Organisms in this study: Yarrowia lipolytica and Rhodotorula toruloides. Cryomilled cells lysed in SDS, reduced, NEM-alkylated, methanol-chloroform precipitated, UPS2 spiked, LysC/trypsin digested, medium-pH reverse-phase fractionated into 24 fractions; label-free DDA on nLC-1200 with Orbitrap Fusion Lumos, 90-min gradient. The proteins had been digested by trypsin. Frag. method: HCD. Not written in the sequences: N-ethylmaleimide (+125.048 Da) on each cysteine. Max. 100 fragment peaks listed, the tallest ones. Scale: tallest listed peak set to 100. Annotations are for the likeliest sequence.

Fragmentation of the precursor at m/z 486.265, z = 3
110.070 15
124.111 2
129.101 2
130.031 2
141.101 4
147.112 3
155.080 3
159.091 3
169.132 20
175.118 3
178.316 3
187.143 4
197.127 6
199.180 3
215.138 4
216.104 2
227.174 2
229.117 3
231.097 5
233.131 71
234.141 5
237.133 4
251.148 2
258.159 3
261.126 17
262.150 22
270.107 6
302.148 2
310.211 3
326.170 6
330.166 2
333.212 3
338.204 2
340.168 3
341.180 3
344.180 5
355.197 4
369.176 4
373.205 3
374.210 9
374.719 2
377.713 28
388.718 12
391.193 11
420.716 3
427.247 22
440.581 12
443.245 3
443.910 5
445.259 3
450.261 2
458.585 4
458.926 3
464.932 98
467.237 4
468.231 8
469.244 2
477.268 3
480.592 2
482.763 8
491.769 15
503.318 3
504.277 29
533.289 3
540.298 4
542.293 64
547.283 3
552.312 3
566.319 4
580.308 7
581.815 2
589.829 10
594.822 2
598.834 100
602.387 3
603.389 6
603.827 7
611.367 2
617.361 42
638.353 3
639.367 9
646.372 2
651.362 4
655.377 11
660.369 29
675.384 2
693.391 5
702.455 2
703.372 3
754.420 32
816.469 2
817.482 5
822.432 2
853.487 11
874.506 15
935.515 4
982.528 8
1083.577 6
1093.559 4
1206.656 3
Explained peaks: 110.070: Imm-H, 175.118: y_1, 187.143: LT-CO internal, 197.127: b_2-CH4SO, 199.180: IL-CO internal, 215.138: LT internal, 227.174: IL internal, 229.117: EV internal, 231.097: TE internal, 233.131: a_2, 237.133: VH internal, 251.148: HL internal, 261.126: b_2, 262.150: y_2, 310.211: b_3-CH4SO, 326.170: LTE-H2O internal, 330.166: TEV internal, 344.180: LTE internal, 374.210: b_3, 377.713: y_6²⁺, 391.193: y_3, 420.716: b_7²⁺, 427.247: y_7²⁺, 464.932: prec-CH4SO³⁺, 480.592: prec-NH3³⁺, 482.763: y_8-H2O²⁺, 491.769: y_8²⁺, 504.277: y_4, 533.289: y_9-H2O²⁺, 540.298: b_5-CH4SO, 542.293: y_9²⁺, 589.829: y_10-H2O²⁺, 598.834: y_10²⁺, 617.361: y_5, 639.367: b_6-CH4SO, 646.372: y_11-H2O²⁺, 655.377: y_11²⁺, 703.372: b_6, 754.420: y_6, 853.487: y_7, 982.528: y_8, 1083.577: y_9
Rank 1: M[Oxidation]ILTEVHLLESR [99%]
Mods: oxidation on M1
Chemical formula: C63H109N17O20S
Measured neutral mass: 1455.773 Da